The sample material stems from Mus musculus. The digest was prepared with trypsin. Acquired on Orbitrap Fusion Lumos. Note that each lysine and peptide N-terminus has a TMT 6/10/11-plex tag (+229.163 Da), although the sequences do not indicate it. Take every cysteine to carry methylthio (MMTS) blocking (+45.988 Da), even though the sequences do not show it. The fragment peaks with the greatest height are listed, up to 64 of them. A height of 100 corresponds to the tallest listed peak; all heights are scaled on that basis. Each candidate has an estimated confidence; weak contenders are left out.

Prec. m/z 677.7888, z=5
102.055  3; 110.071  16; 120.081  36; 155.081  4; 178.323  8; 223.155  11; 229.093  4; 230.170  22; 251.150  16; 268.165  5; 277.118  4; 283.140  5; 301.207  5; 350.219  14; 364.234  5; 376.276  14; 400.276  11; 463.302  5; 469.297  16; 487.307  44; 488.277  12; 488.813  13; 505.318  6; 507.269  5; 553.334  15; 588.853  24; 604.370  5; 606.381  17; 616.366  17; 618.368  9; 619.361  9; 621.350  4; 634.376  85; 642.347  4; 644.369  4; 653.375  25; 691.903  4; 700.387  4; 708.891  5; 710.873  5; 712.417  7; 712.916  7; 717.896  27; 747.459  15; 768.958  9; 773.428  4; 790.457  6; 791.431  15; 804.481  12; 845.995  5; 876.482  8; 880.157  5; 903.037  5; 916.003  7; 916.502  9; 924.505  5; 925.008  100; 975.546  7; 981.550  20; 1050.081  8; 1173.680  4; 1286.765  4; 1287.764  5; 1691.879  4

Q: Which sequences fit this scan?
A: AVSFIGNGVVIHLPGLFEEAEKNEK (confident)

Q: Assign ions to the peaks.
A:
102.055	imm(E)
110.071	imm(H)
120.081	imm(F)
155.081	int. PG
223.155	int. IH-CO
229.093	int. GNG
230.170	tag ion
251.150	int. IH
268.165	int. LPG
277.118	int. FE
301.207	b1
350.219	int. VIH
364.234	int. IHL
376.276	y1
400.276	b2
463.302	int. VIHL
469.297	b3-H2O
487.307	b3
488.813	y4++
505.318	y2
553.334	y5++
588.853	y6++
606.381	a4
616.366	b4-H2O
619.361	y3
634.376	b4
644.369	y7-H2O++
653.375	y7++
700.387	y14+++
708.891	y8-H2O++
712.417	b12++
712.916	b12++ 13C
717.896	y8++
747.459	b5
768.958	b13++
791.431	y9++
804.481	b6
845.995	b15++
876.482	y11++
880.157	y20+++
916.003	y12-H2O++
916.502	y12-NH3++
925.008	y12++
975.546	b8
981.550	y13++
1050.081	y14++
1173.680	b10
1286.765	b11
1287.764	b11 13C

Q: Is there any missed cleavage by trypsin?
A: missed=1; after K22.

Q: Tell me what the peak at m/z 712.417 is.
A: The identity of the m/z 712.417 peak is b12++: the first 12 residues (AVSFIGNGVVIH), charge 2+.

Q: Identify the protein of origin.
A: Adenylosuccinate synthetase isozyme 1 (Adss1, P28650), residues 94 to 118.

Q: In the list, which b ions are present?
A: b1, b2, b3, b4, b5, b6, b8, b10, b11, b12, b13 and b15.